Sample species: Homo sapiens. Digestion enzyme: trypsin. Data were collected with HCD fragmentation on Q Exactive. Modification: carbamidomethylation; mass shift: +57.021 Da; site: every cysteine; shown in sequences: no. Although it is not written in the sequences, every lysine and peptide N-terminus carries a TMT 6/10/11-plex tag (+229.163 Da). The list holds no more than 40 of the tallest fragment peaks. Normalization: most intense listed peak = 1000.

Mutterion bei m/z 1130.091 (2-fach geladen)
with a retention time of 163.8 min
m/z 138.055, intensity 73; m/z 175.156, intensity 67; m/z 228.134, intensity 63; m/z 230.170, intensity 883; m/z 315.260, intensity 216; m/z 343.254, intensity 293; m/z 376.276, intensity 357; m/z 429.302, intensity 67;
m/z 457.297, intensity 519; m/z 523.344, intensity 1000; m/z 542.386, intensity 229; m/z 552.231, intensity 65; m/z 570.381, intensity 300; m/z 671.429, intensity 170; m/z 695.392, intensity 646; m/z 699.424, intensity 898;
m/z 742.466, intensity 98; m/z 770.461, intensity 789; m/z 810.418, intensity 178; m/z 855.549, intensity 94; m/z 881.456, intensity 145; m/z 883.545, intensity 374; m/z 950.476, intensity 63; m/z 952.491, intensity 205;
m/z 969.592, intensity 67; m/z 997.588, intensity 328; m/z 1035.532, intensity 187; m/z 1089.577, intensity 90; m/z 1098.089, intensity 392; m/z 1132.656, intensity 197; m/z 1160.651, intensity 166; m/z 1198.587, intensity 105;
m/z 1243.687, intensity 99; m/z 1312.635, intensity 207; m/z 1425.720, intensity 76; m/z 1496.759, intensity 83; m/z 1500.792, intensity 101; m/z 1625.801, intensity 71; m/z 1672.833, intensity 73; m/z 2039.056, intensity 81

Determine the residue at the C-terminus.
K, that is, lysine.

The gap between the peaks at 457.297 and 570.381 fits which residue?
Gap: 113.084 | Match: leucine or isoleucine (L/I) | Residue mass: 113.084

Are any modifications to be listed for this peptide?
Yes, modified as follows: oxidation on M9.

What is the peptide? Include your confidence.
LNLEAINYM(+15.99)AADGDFK
Estimated probability: 0.99
Runners-up: none in contention

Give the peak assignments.
376.276  y(1)
523.344  y(2)
695.392  y(4)
810.418  y(5)
881.456  y(6)
952.491  y(7)
343.254  b(1)
457.297  b(2)
570.381  b(3)
699.424  b(4)
770.461  b(5)
883.545  b(6)
997.588  b(7)
1160.651  b(8)
1035.532  y(8)-CH4SO
1198.587  y(9)-CH4SO
1312.635  y(10)-CH4SO
1425.720  y(11)-CH4SO
1496.759  y(12)-CH4SO
1625.801  y(13)-CH4SO
1243.687  b(9)-CH4SO
1500.792  b(12)-CH4SO
1672.833  b(14)-CH4SO
315.260  a(1)
429.302  a(2)
542.386  a(3)
671.429  a(4)
742.466  a(5)
855.549  a(6)
969.592  a(7)
1132.656  a(8)
1098.089  prec-CH4SO^2
228.134  int(NL)
230.170  intact tag

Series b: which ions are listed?
b1, b2, b3, b4, b5, b6, b7 and b8.

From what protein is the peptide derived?
Galectin-1 (LGALS1, P09382), residues 113 to 128.

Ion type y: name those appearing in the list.
y1, y2, y4, y5, y6 and y7.